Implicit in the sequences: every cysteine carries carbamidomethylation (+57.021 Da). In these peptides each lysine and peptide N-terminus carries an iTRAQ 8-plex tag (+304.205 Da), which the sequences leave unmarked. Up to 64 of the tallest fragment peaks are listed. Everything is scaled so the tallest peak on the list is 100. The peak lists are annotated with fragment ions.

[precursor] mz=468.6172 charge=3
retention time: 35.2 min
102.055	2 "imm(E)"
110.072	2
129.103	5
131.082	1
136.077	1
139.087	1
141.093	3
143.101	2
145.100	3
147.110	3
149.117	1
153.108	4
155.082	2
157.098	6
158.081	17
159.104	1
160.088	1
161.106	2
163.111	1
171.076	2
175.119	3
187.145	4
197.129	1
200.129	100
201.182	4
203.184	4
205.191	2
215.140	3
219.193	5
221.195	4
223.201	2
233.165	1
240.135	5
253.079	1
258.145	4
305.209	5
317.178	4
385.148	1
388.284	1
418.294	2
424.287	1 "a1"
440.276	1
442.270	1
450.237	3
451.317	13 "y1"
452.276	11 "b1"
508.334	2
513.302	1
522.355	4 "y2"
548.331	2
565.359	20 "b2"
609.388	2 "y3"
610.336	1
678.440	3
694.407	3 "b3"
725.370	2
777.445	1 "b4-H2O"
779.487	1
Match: FLETSAK (tentative); else FIETSAK (tentative)
Measured neutral mass: 1402.830 Da

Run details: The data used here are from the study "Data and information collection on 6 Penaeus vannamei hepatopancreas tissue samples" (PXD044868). Source organism: Penaeus vannamei. Recorded for this sample: material: hepatopancreas; treatment: white spot syndrome virus infection; time: 12 h post infection. Proteolysis: trypsin. The instrument used was Q Exactive HF.